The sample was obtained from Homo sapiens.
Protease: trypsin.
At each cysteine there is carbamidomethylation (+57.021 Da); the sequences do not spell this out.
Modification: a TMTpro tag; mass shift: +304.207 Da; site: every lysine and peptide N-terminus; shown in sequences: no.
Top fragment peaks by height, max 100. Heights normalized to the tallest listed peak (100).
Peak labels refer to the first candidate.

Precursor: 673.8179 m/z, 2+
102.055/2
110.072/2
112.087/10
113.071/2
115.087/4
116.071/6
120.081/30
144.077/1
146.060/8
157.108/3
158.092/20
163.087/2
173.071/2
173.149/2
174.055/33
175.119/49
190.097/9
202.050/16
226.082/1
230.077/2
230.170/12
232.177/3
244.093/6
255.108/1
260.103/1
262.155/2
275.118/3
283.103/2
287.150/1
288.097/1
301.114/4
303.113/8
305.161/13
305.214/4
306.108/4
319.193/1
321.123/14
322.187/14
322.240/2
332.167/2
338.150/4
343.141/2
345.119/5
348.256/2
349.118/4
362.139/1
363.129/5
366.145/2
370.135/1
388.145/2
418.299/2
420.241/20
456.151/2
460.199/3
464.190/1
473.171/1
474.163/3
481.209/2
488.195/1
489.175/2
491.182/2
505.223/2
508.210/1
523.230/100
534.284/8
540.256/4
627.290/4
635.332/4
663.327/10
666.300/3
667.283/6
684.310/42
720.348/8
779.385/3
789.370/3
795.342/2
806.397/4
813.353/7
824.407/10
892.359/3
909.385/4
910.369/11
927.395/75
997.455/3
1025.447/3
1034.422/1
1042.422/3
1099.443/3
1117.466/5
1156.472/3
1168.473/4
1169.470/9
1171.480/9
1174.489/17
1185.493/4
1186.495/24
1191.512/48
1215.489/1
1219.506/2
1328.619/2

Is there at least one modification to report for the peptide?
Yes, the peptide bears dioxidation on W6.

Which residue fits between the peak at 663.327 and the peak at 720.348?
Observed difference: 57.021. Matching residue: glycine (G). Residue mass: 57.021.

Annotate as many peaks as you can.
175.119: y1+
322.187: y2+
540.256: y3+
627.290: y4+
684.310: y5+
813.353: y6+
927.395: y7+
420.241: b1+
534.284: b2+
663.327: b3+
720.348: b4+
1025.447: b6+
157.108: y1-H2O+
158.092: y1-NH3+
305.161: y2-NH3+
523.230: y3-NH3+
666.300: y5-H2O+
667.283: y5-NH3+
795.342: y6-H2O+
909.385: y7-H2O+
910.369: y7-NH3+
789.370: b5-H2O+
635.332: a3+
997.455: a6+
226.082: int NE-H2O
244.093: int NE
283.103: int NEG-H2O
288.097: int SW[Dioxidation]-H2O
301.114: int NEG
306.108: int SW[Dioxidation]
338.150: int W[Dioxidation]F-CO
345.119: int GSW[Dioxidation]-H2O
363.129: int GSW[Dioxidation]
366.145: int W[Dioxidation]F
388.145: int NEGS
102.055: E immonium
112.087: R-NH3 immonium
120.081: F immonium
305.214: whole tag

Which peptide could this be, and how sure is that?
1) DNEGSW[Dioxidation]FR: 90%

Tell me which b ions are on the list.
b1, b2, b3, b4 and b6.

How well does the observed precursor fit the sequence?
The expected m/z is 673.8184, making the error -0.8 ppm.

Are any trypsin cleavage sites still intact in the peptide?
Missed sites: 0.